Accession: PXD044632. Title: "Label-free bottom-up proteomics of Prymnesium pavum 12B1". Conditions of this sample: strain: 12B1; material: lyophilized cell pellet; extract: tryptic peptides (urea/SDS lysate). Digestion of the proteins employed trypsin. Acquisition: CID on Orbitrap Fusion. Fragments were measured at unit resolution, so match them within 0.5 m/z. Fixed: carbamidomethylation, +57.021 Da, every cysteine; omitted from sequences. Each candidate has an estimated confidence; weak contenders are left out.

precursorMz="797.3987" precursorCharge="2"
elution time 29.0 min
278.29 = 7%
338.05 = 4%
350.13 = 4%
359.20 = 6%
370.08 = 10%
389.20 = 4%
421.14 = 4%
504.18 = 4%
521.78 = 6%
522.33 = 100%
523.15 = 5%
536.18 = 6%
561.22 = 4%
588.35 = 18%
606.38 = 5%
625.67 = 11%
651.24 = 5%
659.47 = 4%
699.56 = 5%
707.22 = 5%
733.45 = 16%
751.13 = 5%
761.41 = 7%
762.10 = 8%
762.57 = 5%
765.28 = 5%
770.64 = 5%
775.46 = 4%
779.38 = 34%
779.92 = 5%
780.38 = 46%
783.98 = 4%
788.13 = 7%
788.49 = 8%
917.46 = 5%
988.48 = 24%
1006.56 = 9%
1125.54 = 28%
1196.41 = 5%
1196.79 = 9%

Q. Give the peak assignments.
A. 1125.54: y10; 988.48: y9; 588.35: y5 or b7-H2O; 733.45: y14^2; 1006.56: b11; 762.10: y15^2; 359.20: y3; 917.46: y8; 606.38: b7; 659.47: b8-H2O

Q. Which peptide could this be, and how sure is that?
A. AGVAVAHAEAETQPSR
Confidence: very strong
Other contenders: n/a

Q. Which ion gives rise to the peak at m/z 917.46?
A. Peak m/z 917.46 -> y8: the last 8 residues (EAETQPSR), charge 1+.

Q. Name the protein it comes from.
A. alpha-1,2-Mannosidase (AB1Y20_009041, A0AB34K0G5), residues 74 to 89.

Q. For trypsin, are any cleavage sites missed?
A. Zero.